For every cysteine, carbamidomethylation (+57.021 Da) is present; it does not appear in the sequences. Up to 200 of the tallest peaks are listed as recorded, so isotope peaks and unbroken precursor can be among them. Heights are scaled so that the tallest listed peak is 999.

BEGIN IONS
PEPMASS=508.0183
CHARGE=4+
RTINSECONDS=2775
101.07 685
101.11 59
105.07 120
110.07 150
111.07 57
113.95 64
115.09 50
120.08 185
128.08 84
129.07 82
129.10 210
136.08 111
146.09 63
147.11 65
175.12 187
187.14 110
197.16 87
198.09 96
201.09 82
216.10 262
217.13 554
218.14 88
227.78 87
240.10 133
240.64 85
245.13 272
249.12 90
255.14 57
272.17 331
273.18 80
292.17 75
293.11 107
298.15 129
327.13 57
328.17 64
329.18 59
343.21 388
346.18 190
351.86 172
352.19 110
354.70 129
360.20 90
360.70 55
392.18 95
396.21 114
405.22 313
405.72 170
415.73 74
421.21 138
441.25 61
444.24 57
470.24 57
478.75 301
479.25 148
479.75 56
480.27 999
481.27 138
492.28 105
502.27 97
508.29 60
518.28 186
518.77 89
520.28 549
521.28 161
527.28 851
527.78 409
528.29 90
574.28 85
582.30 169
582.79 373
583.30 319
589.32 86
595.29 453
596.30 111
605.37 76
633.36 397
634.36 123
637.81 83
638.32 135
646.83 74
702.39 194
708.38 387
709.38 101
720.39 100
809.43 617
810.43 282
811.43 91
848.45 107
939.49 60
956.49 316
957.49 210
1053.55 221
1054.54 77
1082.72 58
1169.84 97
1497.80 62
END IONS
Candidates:
- KYEVLSQQPFTLDHAPR (confidence 99%)
Mods: none | Chemical formula: C92H141N25O27 | Theoretical neutral mass: 2028.0429 Da | Precursor error: +0.6 ppm | Share of listed intensity explained: 84% | Bonds covered: 15 of 16 | Protein's organism: Mus musculus | Stretches of unproven order: K1-Y2
Marked peaks: 101.07 = imm(Q) | 101.11 = a1 | 110.07 = imm(H) | 120.08 = imm(F) | 136.08 = imm(Y) | 175.12 = y1 | 198.09 = SQ-H2O internal | 216.10 = SQ internal | 217.13 = PF-CO internal | 218.14 = PF-CO internal M+1 | 240.64 = y4^2+ | 245.13 = PF internal | 249.12 = FT internal | 255.14 = y2-NH3 | 272.17 = y2 | 273.18 = y2 M+1 | 292.17 = b2 | 293.11 = YE internal | 298.15 = y5^2+ | 343.21 = y3 | 346.18 = y6-NH3^2+ | 351.86 = y9^3+ | 352.19 = y9^3+ M+1 | 354.70 = y6^2+ | 392.18 = YEV internal | 396.21 = y7-H2O^2+ | 405.22 = y7^2+ | 405.72 = y7^2+ M+1 | 415.73 = b7-H2O^2+ | 421.21 = b3 | 470.24 = y8-NH3^2+ | 478.75 = y8^2+ | 479.25 = y8^2+ M+1 | 479.75 = y8^2+ M+2 | 480.27 = y4 | 481.27 = y4 M+1 | 492.28 = a4 | 502.27 = b4-H2O | 518.28 = y9-H2O^2+ | 518.77 = y9-H2O^2+ M+1 | 520.28 = b4 | 521.28 = b4 M+1 | 527.28 = y9^2+ | 527.78 = y9^2+ M+1 | 528.29 = b9-H2O^2+ | 582.30 = y10-H2O^2+ | 582.79 = y10-NH3^2+ | 583.30 = y10-NH3^2+ M+1 | 595.29 = y5 | 596.30 = y5 M+1 | 605.37 = a5 | 633.36 = b5 | 634.36 = b5 M+1 | 646.83 = y11-NH3^2+ | 702.39 = b6-H2O | 708.38 = y6 | 720.39 = b6 | 809.43 = y7 | 810.43 = y7 M+1 | 848.45 = b7 | 956.49 = y8 | 957.49 = y8 M+1 | 1053.55 = y9

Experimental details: The sample was taken from Mus musculus. Experimental condition: strain: PWK/PhJ; material: heart. The sample was digested using trypsin. The measurements used Orbitrap Exploris 480 as the mass spectrometer and HCD for fragmentation.